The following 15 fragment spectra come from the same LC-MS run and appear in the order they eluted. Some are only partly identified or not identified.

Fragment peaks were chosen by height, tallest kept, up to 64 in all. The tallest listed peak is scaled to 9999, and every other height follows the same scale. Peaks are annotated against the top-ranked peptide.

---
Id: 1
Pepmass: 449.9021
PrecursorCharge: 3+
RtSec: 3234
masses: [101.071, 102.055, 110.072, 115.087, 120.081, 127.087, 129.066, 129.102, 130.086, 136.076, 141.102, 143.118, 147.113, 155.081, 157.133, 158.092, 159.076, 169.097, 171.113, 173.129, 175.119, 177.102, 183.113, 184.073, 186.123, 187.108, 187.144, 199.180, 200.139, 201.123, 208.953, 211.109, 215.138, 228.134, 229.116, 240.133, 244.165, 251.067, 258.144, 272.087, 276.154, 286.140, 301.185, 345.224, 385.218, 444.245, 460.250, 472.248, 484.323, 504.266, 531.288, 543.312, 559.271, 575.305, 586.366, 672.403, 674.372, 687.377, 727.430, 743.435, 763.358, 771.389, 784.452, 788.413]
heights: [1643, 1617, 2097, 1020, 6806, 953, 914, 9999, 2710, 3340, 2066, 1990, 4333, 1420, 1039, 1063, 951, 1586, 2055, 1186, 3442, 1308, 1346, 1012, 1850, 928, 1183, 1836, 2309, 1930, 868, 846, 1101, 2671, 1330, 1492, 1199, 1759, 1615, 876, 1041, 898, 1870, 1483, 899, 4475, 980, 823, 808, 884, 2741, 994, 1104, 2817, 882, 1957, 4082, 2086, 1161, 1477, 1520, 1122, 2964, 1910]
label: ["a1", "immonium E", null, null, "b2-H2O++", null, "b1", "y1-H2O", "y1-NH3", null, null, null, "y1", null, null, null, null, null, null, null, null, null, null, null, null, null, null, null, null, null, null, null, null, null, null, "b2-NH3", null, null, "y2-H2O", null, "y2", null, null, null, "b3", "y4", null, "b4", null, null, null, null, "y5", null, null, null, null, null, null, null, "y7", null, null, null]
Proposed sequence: [+57.0215]-AKQSIGFDPAEK - fair, 65%

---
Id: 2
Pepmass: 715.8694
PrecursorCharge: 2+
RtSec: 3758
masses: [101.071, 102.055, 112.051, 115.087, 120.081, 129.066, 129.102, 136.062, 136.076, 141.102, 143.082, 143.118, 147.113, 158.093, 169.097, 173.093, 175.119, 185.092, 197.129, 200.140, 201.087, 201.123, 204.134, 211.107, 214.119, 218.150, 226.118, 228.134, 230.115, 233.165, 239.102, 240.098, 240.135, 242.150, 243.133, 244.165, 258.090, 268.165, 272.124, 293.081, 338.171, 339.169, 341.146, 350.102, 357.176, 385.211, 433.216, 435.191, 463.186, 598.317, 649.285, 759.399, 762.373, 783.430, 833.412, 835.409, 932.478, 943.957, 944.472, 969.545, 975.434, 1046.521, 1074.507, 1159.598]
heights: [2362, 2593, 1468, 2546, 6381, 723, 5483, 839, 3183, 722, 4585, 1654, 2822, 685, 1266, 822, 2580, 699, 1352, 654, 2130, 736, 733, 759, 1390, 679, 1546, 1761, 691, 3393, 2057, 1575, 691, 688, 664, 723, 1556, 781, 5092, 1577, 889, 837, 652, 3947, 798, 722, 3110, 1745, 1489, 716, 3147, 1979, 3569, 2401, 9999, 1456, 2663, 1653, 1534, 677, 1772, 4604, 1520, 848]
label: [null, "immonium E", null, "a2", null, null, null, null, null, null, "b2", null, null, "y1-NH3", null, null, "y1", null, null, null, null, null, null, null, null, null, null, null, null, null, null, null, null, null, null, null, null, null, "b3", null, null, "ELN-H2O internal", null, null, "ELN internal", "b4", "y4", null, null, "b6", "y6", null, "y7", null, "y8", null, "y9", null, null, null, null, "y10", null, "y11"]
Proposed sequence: AAELNVALTN[+0.9840]GNSR - good, 90%
Calculated mass: 1429.7161 Da
Protein match: 60S ribosomal protein L32 (D9Q98_007506, A0A9D4YVN8)

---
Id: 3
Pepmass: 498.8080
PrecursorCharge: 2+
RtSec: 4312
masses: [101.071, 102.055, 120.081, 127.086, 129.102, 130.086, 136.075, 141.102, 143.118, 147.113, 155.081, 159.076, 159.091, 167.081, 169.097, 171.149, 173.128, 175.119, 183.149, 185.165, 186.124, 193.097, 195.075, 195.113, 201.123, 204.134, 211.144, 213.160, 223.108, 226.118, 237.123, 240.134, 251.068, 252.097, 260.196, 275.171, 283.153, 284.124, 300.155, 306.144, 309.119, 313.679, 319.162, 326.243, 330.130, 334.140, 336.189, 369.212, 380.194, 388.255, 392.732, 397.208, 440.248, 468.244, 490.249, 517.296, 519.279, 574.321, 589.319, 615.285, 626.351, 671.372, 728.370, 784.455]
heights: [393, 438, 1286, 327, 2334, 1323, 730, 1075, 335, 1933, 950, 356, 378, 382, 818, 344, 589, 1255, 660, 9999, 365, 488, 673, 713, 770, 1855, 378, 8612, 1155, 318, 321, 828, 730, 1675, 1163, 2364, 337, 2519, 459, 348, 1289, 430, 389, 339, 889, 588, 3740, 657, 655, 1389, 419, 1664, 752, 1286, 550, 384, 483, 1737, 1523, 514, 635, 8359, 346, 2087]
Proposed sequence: none found

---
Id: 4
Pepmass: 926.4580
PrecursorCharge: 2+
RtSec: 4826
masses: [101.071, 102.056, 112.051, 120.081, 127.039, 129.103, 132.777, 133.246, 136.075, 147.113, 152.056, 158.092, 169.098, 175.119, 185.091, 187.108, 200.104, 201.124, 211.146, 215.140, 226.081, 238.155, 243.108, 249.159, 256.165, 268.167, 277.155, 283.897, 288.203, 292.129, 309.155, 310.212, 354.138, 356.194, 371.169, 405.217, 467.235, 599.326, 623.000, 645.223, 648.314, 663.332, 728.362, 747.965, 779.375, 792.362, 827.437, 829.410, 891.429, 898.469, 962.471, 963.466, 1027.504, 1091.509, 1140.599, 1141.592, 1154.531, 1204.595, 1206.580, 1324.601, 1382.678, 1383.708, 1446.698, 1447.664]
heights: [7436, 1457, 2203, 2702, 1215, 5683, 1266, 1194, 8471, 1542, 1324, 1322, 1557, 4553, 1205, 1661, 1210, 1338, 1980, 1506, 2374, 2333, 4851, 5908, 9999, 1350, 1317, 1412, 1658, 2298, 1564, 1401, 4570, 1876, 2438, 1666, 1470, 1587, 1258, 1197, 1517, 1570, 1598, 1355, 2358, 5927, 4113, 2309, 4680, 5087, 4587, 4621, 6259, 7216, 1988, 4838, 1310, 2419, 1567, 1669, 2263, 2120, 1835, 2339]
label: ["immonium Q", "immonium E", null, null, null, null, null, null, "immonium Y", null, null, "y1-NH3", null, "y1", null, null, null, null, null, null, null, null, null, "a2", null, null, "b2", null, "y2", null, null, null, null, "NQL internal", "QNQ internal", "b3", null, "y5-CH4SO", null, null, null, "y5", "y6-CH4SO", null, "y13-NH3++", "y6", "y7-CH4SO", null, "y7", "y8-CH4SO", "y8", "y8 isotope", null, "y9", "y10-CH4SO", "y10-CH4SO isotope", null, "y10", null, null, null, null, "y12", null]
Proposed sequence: LYQNQLEAVENNM[+15.9949]LR with an M+1 precursor - firm, 99%
Calculated mass: 1849.8992 Da
Protein match: Uncharacterized protein (D9Q98_006174, A0A9D4TY67)

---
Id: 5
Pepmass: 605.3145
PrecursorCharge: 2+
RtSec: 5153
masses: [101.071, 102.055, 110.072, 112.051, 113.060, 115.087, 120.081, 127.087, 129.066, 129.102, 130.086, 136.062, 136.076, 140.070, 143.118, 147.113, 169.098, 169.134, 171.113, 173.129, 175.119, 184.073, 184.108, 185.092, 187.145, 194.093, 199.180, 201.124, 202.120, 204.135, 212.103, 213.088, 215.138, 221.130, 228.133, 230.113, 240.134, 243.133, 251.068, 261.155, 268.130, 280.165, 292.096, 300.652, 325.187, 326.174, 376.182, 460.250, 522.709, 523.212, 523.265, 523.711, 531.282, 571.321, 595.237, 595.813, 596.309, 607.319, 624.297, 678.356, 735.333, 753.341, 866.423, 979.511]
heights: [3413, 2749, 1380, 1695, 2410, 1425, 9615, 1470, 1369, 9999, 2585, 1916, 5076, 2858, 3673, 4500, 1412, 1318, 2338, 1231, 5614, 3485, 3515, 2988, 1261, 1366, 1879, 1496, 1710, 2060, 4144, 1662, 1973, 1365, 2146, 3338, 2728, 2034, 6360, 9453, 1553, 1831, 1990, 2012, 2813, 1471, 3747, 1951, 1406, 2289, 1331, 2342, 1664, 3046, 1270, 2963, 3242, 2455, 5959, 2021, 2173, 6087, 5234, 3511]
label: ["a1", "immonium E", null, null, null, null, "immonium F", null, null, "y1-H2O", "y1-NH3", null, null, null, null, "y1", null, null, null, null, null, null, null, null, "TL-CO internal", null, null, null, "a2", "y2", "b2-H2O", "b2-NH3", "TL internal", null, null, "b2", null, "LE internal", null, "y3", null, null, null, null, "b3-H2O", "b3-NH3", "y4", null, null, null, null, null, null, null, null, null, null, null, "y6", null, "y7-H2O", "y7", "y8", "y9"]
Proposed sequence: QTLLETFDGGK with an M+1 precursor - firm, 99%
Calculated mass: 1207.6085 Da
Protein match: Photosystem II stability/assembly factor (D9Q98_003934, A0A9D4TS86)

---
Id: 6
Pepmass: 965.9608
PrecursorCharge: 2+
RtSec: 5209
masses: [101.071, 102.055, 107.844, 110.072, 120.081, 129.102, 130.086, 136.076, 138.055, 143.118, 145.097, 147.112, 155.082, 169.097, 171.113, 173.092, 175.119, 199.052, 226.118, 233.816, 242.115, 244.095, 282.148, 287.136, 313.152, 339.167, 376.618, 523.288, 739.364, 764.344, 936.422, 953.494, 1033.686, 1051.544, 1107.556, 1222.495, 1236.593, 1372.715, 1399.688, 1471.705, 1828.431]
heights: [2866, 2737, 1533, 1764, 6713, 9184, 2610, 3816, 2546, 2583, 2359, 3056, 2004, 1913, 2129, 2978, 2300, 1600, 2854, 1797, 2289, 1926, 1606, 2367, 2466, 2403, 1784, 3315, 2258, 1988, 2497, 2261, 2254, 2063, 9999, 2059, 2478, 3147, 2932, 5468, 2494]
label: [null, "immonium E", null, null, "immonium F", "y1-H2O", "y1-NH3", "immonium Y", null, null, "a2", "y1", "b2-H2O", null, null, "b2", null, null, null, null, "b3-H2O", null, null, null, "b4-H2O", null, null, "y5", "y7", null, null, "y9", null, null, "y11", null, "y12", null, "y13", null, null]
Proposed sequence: TASAQ[+0.9840]AYEGPTLSEAFGTK with an M+1 precursor - fair, 75% or TASAQAYEGPTLSEAFGTK with an M+2 precursor - speculative, 15%
Protein match: Uncharacterized protein (D9Q98_010587, A0A9D4YXY3)

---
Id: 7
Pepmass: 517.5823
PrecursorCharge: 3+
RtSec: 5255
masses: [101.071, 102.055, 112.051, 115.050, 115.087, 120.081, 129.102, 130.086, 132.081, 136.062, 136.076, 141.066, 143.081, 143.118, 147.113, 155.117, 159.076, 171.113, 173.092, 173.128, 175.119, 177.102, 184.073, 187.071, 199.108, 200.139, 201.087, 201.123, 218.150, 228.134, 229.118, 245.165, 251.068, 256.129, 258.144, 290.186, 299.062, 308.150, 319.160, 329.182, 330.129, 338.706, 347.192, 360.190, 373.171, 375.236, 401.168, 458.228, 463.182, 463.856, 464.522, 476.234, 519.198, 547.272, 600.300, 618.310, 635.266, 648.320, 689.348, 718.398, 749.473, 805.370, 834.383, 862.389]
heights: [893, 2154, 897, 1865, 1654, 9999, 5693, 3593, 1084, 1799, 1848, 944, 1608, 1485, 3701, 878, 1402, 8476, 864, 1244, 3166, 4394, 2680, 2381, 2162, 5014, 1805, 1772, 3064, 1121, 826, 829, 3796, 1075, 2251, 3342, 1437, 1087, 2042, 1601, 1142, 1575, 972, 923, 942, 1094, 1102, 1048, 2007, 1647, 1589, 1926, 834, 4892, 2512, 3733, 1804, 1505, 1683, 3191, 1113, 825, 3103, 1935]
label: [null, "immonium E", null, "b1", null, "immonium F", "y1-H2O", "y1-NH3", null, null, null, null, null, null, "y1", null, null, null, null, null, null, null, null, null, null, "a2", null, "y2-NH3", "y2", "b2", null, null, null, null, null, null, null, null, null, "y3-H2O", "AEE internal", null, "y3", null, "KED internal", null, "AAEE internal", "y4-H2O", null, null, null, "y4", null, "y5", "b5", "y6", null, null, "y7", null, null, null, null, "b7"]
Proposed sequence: [+57.0215]-GLKEDFDAAAEEAK - fair, 70%

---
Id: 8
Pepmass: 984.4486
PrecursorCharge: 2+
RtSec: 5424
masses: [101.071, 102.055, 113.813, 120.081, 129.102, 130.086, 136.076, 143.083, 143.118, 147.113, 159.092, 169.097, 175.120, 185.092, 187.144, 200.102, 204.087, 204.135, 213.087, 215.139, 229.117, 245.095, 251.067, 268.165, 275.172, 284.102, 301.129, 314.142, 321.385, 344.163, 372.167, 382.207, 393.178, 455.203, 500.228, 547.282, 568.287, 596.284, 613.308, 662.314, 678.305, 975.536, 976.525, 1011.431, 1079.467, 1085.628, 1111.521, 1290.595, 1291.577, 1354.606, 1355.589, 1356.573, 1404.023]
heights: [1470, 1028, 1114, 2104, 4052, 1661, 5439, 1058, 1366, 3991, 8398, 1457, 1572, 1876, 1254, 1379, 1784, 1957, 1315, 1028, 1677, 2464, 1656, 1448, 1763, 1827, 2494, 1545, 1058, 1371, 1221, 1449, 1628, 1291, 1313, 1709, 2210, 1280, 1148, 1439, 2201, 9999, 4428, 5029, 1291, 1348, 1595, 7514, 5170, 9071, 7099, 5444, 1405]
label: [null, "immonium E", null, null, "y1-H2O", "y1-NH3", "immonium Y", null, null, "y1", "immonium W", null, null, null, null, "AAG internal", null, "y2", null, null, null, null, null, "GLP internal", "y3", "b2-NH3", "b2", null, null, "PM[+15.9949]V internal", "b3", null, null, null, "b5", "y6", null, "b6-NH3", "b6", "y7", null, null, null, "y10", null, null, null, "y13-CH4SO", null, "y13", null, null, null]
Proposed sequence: WNAAGLPM[+15.9949]VGEYDASNAGK with an M+1 precursor - firm, 98%
Calculated mass: 1965.8891 Da
Protein match: Rhodanese domain-containing protein (D9Q98_008671, A0A9D4YTY5)

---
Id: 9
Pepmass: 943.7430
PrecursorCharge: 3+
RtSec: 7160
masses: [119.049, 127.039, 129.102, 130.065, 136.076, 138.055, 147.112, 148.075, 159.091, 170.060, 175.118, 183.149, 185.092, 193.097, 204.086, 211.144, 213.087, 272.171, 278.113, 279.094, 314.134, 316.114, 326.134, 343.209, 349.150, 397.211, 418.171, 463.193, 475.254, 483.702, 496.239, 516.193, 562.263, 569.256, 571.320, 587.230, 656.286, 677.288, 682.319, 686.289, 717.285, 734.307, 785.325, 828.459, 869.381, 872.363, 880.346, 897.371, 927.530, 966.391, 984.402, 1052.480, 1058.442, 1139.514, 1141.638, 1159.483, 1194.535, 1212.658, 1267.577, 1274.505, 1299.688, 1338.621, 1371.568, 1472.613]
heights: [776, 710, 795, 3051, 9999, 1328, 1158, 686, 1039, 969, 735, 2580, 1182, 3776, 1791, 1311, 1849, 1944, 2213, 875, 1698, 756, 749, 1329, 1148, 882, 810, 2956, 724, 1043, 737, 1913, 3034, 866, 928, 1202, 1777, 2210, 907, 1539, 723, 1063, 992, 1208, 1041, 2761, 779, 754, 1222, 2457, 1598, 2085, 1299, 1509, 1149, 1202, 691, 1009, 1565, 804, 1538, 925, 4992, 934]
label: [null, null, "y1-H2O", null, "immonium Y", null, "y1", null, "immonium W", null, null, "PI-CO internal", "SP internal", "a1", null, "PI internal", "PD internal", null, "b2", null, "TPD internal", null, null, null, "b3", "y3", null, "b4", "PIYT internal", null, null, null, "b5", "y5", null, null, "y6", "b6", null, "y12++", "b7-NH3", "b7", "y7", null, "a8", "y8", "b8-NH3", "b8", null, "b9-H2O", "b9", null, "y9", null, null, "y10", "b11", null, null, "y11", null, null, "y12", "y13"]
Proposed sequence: [+57.0215]-YGANVDGYSPIYTPDTWSESGDSYK - fair, 70%

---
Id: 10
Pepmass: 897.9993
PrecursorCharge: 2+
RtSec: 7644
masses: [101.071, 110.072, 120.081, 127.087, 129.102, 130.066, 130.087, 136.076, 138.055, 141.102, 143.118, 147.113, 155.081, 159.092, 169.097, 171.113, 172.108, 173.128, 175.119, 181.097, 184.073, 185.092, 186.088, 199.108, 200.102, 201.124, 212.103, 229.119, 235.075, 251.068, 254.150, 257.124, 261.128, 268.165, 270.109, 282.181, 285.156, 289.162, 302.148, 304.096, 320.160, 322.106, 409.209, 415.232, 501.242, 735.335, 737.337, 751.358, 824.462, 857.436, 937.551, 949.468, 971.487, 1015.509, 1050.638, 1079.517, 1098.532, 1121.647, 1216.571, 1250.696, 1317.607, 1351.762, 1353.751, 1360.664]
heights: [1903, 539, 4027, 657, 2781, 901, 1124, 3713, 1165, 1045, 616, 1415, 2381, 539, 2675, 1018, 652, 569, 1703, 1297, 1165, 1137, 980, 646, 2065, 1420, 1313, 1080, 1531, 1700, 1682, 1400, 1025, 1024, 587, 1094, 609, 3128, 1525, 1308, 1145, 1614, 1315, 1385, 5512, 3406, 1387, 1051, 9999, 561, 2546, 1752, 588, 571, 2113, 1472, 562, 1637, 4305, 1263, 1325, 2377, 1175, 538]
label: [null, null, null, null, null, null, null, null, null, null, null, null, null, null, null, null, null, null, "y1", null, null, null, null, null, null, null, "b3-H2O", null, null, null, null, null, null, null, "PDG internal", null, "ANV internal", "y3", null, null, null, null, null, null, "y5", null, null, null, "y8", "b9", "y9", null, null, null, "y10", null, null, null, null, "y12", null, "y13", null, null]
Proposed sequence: GTANVTEALLPLIPDGGR with an M+1 precursor - good, 90%
Calculated mass: 1792.9683 Da
Protein match: Carbonyl reductase (D9Q98_000681, A0A9D4TYI6)

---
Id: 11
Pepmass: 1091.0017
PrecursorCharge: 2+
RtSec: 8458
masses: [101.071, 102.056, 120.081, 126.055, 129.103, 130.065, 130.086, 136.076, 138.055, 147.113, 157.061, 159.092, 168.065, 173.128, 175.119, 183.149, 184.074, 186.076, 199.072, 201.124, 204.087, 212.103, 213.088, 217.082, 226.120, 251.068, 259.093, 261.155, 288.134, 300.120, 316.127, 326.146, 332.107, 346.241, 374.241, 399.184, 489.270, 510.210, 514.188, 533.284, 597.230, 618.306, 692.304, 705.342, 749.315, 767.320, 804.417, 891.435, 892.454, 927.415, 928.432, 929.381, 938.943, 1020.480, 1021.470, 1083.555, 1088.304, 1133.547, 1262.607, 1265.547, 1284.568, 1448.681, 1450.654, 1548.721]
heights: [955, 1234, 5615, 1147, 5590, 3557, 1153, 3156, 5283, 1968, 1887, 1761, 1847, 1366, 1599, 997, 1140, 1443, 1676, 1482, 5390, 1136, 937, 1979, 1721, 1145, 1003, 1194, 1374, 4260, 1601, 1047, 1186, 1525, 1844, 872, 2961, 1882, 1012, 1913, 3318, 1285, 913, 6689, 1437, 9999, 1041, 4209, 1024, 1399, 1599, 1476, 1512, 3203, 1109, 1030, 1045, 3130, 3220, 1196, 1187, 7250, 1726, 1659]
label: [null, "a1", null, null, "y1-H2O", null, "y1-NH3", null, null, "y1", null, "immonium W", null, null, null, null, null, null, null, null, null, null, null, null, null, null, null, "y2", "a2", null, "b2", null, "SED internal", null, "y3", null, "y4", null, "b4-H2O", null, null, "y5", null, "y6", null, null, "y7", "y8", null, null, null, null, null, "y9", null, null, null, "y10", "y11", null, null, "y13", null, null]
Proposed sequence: EWSETVGEELESVSEDLNK with an M+1 precursor - firm, 99%
Calculated mass: 2178.9805 Da
Protein match: Uncharacterized protein (D9Q98_007998, A0A9D4YTV4)

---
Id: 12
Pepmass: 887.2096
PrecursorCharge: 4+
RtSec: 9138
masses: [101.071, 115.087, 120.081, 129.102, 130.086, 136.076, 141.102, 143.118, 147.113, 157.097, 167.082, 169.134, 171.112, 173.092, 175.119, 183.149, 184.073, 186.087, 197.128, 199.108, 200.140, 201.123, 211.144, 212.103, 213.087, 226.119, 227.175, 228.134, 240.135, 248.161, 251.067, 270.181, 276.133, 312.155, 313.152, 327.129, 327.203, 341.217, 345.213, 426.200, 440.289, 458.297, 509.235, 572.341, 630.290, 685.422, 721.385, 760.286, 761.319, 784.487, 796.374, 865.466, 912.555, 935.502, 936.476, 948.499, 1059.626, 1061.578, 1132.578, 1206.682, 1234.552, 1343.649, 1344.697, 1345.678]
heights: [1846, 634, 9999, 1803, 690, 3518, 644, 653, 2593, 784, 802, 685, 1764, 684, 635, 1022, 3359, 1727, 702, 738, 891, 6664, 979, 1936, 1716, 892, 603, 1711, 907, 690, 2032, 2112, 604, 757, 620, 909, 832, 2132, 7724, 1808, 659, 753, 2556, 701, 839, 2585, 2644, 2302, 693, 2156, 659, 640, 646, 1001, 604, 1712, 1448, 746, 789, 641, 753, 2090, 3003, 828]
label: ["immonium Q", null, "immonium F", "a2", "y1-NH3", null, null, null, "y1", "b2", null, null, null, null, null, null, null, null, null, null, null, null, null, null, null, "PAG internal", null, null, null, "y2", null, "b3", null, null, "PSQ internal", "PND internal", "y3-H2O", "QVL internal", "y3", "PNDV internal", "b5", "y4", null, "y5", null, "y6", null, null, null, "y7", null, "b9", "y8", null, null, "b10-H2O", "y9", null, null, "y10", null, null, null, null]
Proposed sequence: VGLVAPNDVTIPAGNTGM[+15.9949]DPSQTSFFQVLNIPTK with an M+1 precursor - fair, 80%

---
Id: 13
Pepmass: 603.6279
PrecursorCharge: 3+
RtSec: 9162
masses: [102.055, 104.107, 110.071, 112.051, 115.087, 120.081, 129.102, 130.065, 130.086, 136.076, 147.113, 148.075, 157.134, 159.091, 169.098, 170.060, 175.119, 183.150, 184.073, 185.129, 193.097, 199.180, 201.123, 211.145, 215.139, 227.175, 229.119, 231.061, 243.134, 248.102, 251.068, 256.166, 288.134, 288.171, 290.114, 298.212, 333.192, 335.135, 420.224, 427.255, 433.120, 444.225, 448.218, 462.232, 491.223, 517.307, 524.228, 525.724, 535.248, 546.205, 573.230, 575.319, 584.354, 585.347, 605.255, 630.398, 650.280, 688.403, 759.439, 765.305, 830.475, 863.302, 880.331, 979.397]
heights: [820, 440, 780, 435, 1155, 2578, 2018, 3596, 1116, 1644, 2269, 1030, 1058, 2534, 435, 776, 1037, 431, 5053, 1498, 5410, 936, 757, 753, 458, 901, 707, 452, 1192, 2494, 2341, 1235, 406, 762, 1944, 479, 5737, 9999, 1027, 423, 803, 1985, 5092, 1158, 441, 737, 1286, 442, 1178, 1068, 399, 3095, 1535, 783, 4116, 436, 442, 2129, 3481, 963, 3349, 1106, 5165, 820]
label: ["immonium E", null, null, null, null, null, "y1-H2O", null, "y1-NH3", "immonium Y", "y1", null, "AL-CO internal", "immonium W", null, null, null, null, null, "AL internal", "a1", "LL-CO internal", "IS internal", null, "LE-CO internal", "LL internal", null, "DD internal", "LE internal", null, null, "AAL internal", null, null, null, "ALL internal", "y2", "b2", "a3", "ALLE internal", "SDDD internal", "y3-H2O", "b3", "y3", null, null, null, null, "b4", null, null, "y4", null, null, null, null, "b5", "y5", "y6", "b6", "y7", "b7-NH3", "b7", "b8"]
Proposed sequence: [+57.0215]-YNISDDDVAALLEWK - fair, 75%

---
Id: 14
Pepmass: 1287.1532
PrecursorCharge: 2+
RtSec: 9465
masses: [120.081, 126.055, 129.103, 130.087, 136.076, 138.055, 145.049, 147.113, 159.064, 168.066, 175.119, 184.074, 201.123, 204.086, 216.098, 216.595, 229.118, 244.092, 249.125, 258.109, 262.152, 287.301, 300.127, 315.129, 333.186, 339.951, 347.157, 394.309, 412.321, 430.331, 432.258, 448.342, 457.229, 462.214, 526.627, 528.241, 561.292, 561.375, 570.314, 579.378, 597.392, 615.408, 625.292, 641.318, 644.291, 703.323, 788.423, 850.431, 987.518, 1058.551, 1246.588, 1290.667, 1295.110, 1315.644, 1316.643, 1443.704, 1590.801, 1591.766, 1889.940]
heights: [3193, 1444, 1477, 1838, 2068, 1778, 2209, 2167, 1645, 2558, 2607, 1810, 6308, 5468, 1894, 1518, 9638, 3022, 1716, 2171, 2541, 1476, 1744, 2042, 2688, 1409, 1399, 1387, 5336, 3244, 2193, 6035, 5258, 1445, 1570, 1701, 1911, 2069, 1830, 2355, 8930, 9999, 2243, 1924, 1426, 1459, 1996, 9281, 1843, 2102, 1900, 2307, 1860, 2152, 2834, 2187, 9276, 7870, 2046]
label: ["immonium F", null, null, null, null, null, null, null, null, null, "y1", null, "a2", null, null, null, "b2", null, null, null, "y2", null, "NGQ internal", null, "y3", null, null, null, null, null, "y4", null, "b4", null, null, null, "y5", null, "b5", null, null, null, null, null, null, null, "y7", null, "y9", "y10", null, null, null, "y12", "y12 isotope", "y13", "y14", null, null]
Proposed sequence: DLLDINGQIFQEQAQALNEVASR with an M+1 precursor - fair, 80% or DLLDIN[+0.9840]GQIFQEQAQALNEVASR - speculative, 10%
Protein match: malate dehydrogenase (NADP(+)) (D9Q98_005791, A0A9D4TMM8)

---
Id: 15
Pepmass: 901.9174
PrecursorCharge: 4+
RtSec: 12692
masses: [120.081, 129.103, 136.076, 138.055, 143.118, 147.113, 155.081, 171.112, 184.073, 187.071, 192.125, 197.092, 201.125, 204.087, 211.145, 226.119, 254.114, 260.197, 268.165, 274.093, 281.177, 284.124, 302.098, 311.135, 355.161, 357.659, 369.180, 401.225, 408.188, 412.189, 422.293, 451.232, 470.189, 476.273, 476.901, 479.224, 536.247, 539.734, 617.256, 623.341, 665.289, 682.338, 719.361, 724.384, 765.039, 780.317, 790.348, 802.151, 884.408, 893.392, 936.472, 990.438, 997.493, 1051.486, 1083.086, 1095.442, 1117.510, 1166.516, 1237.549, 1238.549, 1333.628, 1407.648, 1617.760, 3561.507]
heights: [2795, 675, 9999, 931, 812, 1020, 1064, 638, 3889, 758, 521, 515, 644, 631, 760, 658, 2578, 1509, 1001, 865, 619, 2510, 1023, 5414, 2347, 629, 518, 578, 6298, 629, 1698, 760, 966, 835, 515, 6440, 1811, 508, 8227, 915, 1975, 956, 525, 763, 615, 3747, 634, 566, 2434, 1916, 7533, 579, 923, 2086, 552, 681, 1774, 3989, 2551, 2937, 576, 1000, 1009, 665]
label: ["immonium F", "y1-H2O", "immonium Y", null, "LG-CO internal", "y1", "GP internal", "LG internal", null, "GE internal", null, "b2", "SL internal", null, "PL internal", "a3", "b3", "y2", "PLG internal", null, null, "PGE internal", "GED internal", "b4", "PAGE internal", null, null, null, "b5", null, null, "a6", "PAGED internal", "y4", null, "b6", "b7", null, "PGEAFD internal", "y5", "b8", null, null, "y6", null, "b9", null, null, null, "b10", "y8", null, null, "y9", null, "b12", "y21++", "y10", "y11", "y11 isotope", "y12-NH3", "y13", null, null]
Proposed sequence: VN[-17.0265]GGPAGEDLDSLYPGEAFDPLGLADDPDTFSELK - fair, 70%

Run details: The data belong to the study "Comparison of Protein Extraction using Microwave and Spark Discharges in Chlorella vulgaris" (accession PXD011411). The sample material stems from Chlorella vulgaris. Pellets bead-homogenised in TRIS/NaCl/TCEP buffer with CHAPS rinse; acetone precipitation, TCEP reduction, iodoacetamide alkylation, trypsin digestion, C18 stage-tip desalting; nano-LC reversed-phase C18 245 min gradient on Q Exactive, DDA Top10 HCD, label-free. Recorded for this sample: material: whole cells; treatment: spark discharge; extract: pellet; time: directly processed. The enzyme used for digestion was trypsin. Data were collected with HCD fragmentation on Q Exactive.